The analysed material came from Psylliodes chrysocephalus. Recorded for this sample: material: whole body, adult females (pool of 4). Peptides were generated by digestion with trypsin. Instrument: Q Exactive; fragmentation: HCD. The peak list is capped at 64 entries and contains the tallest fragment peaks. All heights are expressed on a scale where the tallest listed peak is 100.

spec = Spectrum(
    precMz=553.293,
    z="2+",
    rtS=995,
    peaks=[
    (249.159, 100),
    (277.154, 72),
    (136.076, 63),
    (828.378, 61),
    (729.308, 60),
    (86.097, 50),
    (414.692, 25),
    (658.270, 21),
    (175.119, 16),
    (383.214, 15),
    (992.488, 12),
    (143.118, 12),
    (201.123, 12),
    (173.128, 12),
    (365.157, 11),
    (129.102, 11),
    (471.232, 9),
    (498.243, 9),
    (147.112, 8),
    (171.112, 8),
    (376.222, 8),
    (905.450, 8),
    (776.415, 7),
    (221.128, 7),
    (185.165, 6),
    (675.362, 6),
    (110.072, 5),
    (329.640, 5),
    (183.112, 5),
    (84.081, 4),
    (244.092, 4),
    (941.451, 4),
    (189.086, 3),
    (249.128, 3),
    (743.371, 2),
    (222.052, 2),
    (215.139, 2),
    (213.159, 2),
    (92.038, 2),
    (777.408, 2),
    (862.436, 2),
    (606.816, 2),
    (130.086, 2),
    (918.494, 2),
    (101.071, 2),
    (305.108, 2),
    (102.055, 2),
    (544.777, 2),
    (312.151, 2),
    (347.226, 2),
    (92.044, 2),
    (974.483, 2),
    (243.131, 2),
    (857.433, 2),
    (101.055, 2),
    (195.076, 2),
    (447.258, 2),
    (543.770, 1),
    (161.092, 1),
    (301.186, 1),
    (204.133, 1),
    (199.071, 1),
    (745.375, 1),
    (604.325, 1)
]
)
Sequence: ISETAQEISK (prob. 0.99)
PTMs: none
Chemical formula: C46H80N12O19
Theoretical neutral mass: 1104.5663 Da
Bond coverage: 7 of 9
Measured neutral mass: 1104.571 Da
Labelled peaks:
imm(K-NH3) 84.081
imm(L/I) 86.097
imm(Q) 101.071
imm(E) 102.055
y1-H2O 129.102
y1-NH3 130.086
y1 147.112
a2 173.128
b2-H2O 183.112
b2 201.123
b3-H2O 312.151
y3 347.226
precursor-NH3²⁺ 544.777
y5 604.325
y6 675.362
y7 776.415
y8 905.450
b9-H2O 941.451
y9-H2O 974.483
y9 992.488
Probable second peptide in the scan: YLVAC(cam)DAHR, 2+, precursor 552.77. Ions: y1 175.119, b2 277.154, b3 376.222, y3 383.214, b4 447.258, y4 498.243, y5 658.270, y6 729.308, y7 828.378